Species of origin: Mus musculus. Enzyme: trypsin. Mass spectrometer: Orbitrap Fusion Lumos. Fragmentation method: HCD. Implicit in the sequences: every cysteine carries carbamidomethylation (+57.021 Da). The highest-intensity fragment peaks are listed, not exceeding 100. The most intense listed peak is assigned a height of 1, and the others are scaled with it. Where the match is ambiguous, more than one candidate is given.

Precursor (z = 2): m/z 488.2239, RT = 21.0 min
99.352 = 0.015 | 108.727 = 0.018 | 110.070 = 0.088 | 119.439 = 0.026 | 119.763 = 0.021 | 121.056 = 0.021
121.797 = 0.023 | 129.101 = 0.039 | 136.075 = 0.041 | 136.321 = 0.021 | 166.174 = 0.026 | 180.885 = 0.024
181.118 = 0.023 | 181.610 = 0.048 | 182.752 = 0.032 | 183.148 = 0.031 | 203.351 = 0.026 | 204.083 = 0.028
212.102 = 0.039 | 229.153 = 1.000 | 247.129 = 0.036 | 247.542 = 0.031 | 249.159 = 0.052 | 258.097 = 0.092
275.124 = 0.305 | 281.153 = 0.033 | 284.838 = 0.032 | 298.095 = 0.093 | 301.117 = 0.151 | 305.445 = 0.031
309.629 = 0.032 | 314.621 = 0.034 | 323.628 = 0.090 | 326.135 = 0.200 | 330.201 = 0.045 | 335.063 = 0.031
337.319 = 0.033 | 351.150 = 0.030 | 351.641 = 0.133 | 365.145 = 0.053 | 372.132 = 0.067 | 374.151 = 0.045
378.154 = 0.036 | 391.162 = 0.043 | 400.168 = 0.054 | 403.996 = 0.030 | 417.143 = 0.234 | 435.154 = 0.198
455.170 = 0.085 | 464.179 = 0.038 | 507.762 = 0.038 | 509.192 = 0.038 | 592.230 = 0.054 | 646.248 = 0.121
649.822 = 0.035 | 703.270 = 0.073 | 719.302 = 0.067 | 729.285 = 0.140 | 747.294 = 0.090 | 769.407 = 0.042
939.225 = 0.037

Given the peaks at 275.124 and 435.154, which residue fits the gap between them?
Gap: 160.030 | Match: cysteine (C) with carbamidomethylation | Residue mass: 160.031

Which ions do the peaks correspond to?
y2 +PI at 229.153, y3 +T at 330.201, b2 +HH at 275.124, b3 +C at 435.154, b5 +PN at 646.248, b5^2 at 323.628, b6 +T at 747.294, b6^2 at 374.151, b3-H2O at 417.143, b5-H2O^2 at 314.621, b6-H2O at 729.285, b6-H2O^2 at 365.145, a2 at 247.129, a6 at 719.302, int PN at 212.102, int HC at 298.095, int CPN at 372.132, int HCPN at 509.192, immonium H at 110.070

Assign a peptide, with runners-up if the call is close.
HHCPNTPI
Reliability: fairly confident

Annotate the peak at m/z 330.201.
The ion at m/z 330.201 is y3, corresponding to the last 3 residues (TPI), charge 1+.

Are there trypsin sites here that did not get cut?
It has none.

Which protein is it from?
Ras-related C3 botulinum toxin substrate 1 (Rac1, P63001), residues 103 to 110.